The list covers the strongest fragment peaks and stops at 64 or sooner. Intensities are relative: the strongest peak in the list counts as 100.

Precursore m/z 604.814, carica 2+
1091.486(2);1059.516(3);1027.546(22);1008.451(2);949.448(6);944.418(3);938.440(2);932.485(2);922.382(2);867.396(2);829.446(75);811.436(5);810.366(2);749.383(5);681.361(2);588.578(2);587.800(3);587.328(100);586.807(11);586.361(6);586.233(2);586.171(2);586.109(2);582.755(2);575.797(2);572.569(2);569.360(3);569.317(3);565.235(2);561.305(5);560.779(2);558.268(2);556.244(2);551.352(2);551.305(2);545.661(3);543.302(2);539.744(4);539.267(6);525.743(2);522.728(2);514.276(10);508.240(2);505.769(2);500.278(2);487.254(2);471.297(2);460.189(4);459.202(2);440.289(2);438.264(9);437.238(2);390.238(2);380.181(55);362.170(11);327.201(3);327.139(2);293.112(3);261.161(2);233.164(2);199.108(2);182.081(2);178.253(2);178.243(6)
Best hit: IPLFETQPTY (high, 90%)
PTMs: none
Share of listed intensity explained: 42%
Backbone bonds with an ion: 4 of 9
Protein match: Mediator of RNA polymerase II transcription subunit 1 (MED1, Q15648)
Location: 327-336
Order not shown by the fragments: I1-F4, E5-T6, P8-T9
Fragment annotation:
mz,ion
182.081,y1
380.181,y3
508.240,y4
471.297,b4
829.446,b7
1027.546,b9
362.170,y3-H2O
867.396,y7-H2O
811.436,b7-H2O
199.108,internal PT
233.164,internal LF-CO
261.161,internal LF
487.254,internal PLFE

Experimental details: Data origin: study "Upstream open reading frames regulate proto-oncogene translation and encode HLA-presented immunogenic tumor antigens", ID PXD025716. The sample derives from Homo sapiens. The sample: material: CD34-enriched hematopoietic progenitor cells from mobilized blood; clinical group: benign (no hematological malignancy); extract: HLA class I peptides (W6/32 immunoaffinity); method: nano-LC-MS/MS, Orbitrap Fusion Lumos, CID, positive. Which protease was used? None; the peptides were measured undigested. Fragmentation = CID.